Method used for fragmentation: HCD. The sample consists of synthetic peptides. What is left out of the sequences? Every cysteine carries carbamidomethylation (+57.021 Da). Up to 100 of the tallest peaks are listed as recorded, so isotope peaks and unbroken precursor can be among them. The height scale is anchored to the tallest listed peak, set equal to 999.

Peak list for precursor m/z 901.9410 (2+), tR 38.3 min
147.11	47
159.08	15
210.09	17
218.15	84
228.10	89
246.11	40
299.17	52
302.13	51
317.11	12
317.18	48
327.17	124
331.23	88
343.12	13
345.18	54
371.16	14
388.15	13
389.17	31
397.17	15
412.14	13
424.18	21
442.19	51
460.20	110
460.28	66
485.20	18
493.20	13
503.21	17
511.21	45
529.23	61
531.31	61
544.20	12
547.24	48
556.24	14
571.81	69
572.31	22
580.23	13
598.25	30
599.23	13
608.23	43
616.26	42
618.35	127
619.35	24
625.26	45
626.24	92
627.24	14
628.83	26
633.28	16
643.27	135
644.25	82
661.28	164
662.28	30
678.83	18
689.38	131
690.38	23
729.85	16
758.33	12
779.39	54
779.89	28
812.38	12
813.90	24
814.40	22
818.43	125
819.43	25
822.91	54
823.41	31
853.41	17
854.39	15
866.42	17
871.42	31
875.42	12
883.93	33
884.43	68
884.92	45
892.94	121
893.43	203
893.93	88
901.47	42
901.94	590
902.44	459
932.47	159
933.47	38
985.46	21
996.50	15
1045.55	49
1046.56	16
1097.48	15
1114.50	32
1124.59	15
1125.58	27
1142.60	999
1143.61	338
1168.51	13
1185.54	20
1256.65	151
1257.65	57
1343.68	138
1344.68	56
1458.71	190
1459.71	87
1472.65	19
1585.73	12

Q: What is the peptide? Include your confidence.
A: ASSVDSNPLNEASAELAK
Estimated probability: 0.99

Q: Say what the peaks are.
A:
  147.11 y1
  218.15 y2
  331.23 y3
  460.28 y4
  531.31 y5
  618.35 y6
  689.38 y7
  818.43 y8
  932.47 y9
  1045.55 y10
  1142.60 y11
  571.81 y11²⁺
  1256.65 y12
  628.83 y12²⁺
  1343.68 y13
  1458.71 y14
  729.85 y14²⁺
  779.39 y15²⁺
  822.91 y16²⁺
  866.42 y17²⁺
  159.08 b2
  246.11 b3
  345.18 b4
  460.20 b5
  547.24 b6
  661.28 b7
  758.33 b8
  871.42 b9
  985.46 b10
  1114.50 b11
  1185.54 b12
  1472.65 b15
  1585.73 b16
  1124.59 y11-H2O
  1125.58 y11-NH3
  813.90 y16-H2O²⁺
  228.10 b3-H2O
  327.17 b4-H2O
  442.19 b5-H2O
  529.23 b6-H2O
  643.27 b7-H2O
  644.25 b7-NH3
  853.41 b9-H2O
  854.39 b9-NH3
  1097.48 b11-NH3
  1168.51 b12-NH3
  317.18 a4
  633.28 a7
  892.94 p-H2O²⁺
  893.43 p-NH3²⁺
  901.94 p²⁺
  302.13 internal SVD
  317.11 internal DSN
  389.17 internal SSVD
  572.31 y11²⁺ M+1
  619.35 y6 M+1
  662.28 b7 M+1
  690.38 y7 M+1
  779.89 y15²⁺ M+1
  814.40 y16-H2O²⁺ M+1
  819.43 y8 M+1
  823.41 y16²⁺ M+1
  893.93 p-NH3²⁺ M+1
  902.44 p²⁺ M+1
  933.47 y9 M+1
  1046.56 y10 M+1
  1143.61 y11 M+1
  1257.65 y12 M+1
  1344.68 y13 M+1
  1459.71 y14 M+1

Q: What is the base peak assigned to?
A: mz=1142.60; ion=y11; description=the last 11 residues (PLNEASAELAK), charge 1+

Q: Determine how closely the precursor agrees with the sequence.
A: The expected m/z is 901.9420, making the error -1.1 ppm.

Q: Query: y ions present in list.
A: y1, y2, y3, y4, y5, y6, y7, y8, y9, y10, y11, y12, y13, y14, y15, y16 and y17.